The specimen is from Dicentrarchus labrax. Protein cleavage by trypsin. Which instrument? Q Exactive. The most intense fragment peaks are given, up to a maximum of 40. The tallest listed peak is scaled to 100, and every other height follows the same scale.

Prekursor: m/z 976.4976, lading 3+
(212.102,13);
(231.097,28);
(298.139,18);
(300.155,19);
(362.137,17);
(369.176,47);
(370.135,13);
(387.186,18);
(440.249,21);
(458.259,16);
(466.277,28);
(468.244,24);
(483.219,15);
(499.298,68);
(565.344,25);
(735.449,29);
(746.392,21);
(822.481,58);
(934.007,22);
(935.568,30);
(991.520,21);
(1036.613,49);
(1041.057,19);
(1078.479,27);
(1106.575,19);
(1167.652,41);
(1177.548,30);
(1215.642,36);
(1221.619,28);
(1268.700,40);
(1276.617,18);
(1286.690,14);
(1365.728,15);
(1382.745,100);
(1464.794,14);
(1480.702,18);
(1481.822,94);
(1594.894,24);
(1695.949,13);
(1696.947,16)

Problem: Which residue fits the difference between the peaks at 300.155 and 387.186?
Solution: A gap of 87.031 fits serine (S), residue mass 87.032.

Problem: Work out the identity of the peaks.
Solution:
466.277 y3 +YKR
565.344 y4 +V
735.449 y6 +GI
822.481 y7 +S
935.568 y8 +L
1036.613 y9 +T
1167.652 y10 +M
1268.700 y11 +T
1382.745 y12 +N
1481.822 y13 +V
1594.894 y14 +I
1695.949 y15 +T
934.007 y17^2 +GN
991.520 y18^2 +D
1041.057 y19^2 +V
1106.575 y20^2 +M
1221.619 y22^2 +TE
300.155 b3 +GIE
387.186 b4 +S
1365.728 y12-17
1464.794 y13-17
369.176 b4-18
468.244 b5-18
231.097 TE internal
362.137 TEM internal
1696.947 y15+i

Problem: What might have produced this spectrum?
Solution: GIESVTEMVDGNTIVNTMTLSGIVYKR
Estimated confidence: confident

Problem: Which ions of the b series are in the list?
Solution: b3 and b4.

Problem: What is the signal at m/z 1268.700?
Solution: m/z 1268.700 represents y11, namely the last 11 residues (TMTLSGIVYKR), charge 1+.

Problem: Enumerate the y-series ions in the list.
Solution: y3, y4, y6, y7, y8, y9, y10, y11, y12, y13, y14, y15, y17, y18, y19, y20 and y22.